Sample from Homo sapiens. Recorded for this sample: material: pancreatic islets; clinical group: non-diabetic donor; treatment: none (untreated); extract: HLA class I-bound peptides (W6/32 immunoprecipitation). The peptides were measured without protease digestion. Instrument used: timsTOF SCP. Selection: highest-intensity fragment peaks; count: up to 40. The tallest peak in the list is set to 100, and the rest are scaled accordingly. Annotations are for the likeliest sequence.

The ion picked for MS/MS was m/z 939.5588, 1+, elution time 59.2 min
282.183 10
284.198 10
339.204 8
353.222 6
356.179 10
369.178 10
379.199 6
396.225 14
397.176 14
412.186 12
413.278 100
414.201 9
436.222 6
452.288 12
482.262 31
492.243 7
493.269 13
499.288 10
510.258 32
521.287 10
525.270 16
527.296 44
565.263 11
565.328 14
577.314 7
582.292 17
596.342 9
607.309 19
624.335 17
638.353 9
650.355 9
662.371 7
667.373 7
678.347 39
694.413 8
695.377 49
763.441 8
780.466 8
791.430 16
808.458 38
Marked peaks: y4 = 413.278; b7 = 695.377; b7-NH3 = 678.347; b8 = 808.458; b5-NH3 = 510.258; b6-NH3 = 607.309; b6 = 624.335; b8-NH3 = 791.430; int(NPAL) = 396.225; int(ENPA) = 412.186; b3 = 284.198; int(PAL) = 282.183; y6-H2O = 638.353; a6 = 596.342; a8 = 780.466; a7 = 667.373
Candidate peptides:
1) GLIENPALL, 0.99
Modifications: none; Elemental formula: C43H74N10O13; Precursor error: +8.3 ppm; Bond coverage: 5 of 8; Protein's organism: Homo sapiens; Stretches of unproven order: G1-I3, E4-N5